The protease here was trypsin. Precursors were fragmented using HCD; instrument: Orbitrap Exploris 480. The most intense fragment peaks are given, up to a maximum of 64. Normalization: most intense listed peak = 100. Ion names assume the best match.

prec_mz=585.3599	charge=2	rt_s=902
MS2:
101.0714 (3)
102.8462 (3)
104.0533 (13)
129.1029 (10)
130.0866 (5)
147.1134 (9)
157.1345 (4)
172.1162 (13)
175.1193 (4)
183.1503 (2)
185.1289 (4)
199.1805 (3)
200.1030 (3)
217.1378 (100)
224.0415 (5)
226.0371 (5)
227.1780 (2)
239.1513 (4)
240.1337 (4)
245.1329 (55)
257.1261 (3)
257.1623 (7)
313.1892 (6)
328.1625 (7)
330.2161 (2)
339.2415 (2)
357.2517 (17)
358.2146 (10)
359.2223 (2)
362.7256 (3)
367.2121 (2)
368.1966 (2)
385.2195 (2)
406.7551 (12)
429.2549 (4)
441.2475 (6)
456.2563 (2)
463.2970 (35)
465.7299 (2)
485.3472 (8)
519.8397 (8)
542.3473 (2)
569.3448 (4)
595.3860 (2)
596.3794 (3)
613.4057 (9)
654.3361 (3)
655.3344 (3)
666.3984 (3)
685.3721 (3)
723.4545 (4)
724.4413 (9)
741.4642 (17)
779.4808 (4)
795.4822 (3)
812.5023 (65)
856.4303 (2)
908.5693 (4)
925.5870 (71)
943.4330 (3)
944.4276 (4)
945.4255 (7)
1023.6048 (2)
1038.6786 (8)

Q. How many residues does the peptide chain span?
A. Its length is 10 residues.

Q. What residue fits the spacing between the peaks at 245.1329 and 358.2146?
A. The distance between the peaks is 113.0817, which fits the residue mass of leucine or isoleucine (L/I), 113.0841.

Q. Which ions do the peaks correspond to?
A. 217.1378 -> a2 | 925.5870 -> y8 | 812.5023 -> y7 | 245.1329 -> b2 | 463.2970 -> y8^2 | 741.4642 -> y6 | 357.2517 -> y3 | 104.0533 -> Imm-M | 406.7551 -> y7^2 | 358.2146 -> b3 | 129.1029 -> y1-H2O | 613.4057 -> y5 | 147.1134 -> y1 | 724.4413 -> y6-NH3 | 519.8397 -> y9^2 | 1038.6786 -> y9 | 485.3472 -> y4 | 257.1623 -> int QK | 328.1625 -> int AQQ | 441.2475 -> int IAQQ | 313.1892 -> int IAQ | 130.0866 -> y1-NH3 | 429.2549 -> b4 | 185.1289 -> int IA | 157.1345 -> int IA-CO | 199.1805 -> int II-CO | 200.1030 -> int AQ | 685.3721 -> b6 | 795.4822 -> y7-NH3 | 257.1261 -> int QQ | 596.3794 -> y5-NH3 | 362.7256 -> y6-NH3^2 | 101.0714 -> Imm-Q | 456.2563 -> int AQQK | 385.2195 -> int QQK | 1023.6048 -> b9 | 227.1780 -> int II | 339.2415 -> y3-H2O

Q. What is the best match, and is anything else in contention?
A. MIIAQQKPIK (prob. 0.99)

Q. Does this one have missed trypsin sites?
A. No, none.